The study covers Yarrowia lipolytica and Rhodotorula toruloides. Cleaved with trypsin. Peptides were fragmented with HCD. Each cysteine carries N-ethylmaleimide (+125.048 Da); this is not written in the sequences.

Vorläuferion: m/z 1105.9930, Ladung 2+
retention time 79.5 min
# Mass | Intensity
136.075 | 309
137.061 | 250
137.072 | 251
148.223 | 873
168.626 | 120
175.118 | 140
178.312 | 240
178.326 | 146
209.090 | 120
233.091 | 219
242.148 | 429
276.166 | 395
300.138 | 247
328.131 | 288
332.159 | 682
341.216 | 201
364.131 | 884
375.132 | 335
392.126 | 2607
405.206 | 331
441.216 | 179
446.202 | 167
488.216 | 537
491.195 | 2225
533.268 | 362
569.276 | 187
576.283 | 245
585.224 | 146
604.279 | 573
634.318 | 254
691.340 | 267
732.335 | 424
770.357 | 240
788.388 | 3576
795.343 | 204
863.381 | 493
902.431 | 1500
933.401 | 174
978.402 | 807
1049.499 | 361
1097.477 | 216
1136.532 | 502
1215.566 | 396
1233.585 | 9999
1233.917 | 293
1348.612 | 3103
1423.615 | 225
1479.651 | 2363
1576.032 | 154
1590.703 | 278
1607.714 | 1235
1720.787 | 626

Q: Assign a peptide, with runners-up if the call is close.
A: YCVLQMDPSFNPGTQETR
Assignment confidence: 99%
Alternative assignments: none found

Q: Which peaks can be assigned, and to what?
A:
* 136.08 = Imm-Y
* 175.12 = y1
* 242.15 = int(LQ)
* 276.17 = y2
* 300.14 = int(CV-CO)
* 328.13 = int(CV)
* 332.16 = int(PSF)
* 341.22 = int(VLQ)
* 364.13 = a2
* 375.13 = int(QMD)
* 392.13 = b2
* 405.21 = y3
* 441.22 = int(CVL)
* 446.20 = int(PSFN)
* 488.22 = int(LQMD)
* 491.20 = b3
* 533.27 = y4
* 569.28 = int(CVLQ)
* 576.28 = a4
* 604.28 = b4
* 634.32 = y5
* 691.34 = y6
* 732.34 = b5
* 788.39 = y7
* 795.34 = y14-H2O^2
* 863.38 = b6
* 902.43 = y8
* 978.40 = b7
* 1049.50 = y9
* 1097.48 = precursor-NH3^2
* 1136.53 = y10
* 1215.57 = y11-H2O
* 1233.59 = y11
* 1348.61 = y12
* 1423.62 = b11
* 1479.65 = y13
* 1590.70 = y14-NH3
* 1607.71 = y14
* 1720.79 = y15

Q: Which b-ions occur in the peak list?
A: b2, b3, b4, b5, b6, b7 and b11.

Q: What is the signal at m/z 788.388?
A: m/z 788.388, ion y7, the last 7 residues (PGTQETR), charge 1+.

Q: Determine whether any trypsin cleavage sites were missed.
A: None present.